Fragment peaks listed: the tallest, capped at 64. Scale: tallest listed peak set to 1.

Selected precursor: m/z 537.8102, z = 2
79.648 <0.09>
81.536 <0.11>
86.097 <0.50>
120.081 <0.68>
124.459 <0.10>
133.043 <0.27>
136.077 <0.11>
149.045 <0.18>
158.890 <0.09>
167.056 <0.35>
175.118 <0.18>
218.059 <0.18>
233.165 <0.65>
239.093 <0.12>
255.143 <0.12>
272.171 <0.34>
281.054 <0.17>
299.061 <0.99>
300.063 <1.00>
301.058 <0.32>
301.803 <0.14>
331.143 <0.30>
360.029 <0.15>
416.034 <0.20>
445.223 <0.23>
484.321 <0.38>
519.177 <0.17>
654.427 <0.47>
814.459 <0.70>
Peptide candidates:
1. FLC[Carbamidomethyl]GLLVPR 99%
Modified residues: carbamidomethylation on C3 | Chemical formula: C50H83N13O11S | Precursor error: +0.3 ppm | Observed mass: 1073.606 Da
Peaks accounted for: 86.097 is immonium L/I; 120.081 is immonium F; 133.043 is immonium C(cam); 175.118 is y1; 218.059 is internal-C[Carbamidomethyl]G; 233.165 is a2; 255.143 is y2-NH3; 272.171 is y2; 331.143 is internal-LC[Carbamidomethyl]G; 484.321 is y4; 654.427 is y6; 814.459 is y7

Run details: Species in the dataset: Bos taurus and Mus musculus. The protease used was trypsin. Tandem mass spectra were obtained on Q Exactive HF by means of HCD fragmentation.